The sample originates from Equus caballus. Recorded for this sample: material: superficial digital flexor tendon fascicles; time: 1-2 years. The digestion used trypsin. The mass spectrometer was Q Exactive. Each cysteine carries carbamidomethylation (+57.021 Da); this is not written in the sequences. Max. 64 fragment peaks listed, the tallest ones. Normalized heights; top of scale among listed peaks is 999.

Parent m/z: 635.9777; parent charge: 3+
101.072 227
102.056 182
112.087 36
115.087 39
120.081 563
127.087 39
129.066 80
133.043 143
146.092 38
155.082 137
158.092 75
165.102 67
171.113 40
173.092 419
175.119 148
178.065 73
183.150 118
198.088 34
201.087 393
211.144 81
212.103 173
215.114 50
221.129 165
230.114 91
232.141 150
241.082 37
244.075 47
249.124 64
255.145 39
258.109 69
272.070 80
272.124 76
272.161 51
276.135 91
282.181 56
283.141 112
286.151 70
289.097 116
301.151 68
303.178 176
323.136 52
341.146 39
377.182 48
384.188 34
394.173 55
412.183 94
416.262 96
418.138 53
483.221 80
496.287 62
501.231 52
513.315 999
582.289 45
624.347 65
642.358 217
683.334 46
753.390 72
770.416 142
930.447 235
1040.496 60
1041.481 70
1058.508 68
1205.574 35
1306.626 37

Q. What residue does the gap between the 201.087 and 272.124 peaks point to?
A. Here the gap is 71.037, a match for alanine (A) with its residue mass of 71.037.

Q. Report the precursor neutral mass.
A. 1904.911 Da. Working: subtract the proton mass 1.00728 from the m/z, then multiply by 3.

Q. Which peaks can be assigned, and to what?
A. 175.119: y1, 232.141: y2, 303.178: y3, 416.262: y4, 513.315: y5, 642.358: y6, 770.416: y7, 930.447: y8, 1058.508: y9, 1205.574: y10, 1306.626: y11, 201.087: b2, 272.124: b3, 501.231: b6, 158.092: y1-NH3, 215.114: y2-NH3, 286.151: y3-NH3, 496.287: y5-NH3, 624.347: y6-H2O, 753.390: y7-NH3, 1040.496: y9-H2O, 1041.481: y9-NH3, 412.183: b5-H2O, 483.221: b6-H2O, 582.289: b7-H2O, 683.334: b8-H2O, 173.092: a2, 129.066: AG internal, 171.113: AV internal, 183.150: PL-CO internal, 211.144: PL internal, 212.103: AGT-H2O internal, 221.129: TF-CO internal, 230.114: AGT internal, 249.124: TF internal, 258.109: QE internal, 272.161: TAV internal, 276.135: FQ internal, 282.181: PLA internal, 289.097: QC internal, 301.151: AGTA internal, 377.182: TFQ internal, 418.138: CQE internal, 101.072: Q immonium, 102.056: E immonium, 112.087: R-NH3 immonium, 120.081: F immonium, 133.043: C(cam) immonium

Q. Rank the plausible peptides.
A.
  AEAGTAVTFQCQEPLAGR: near certain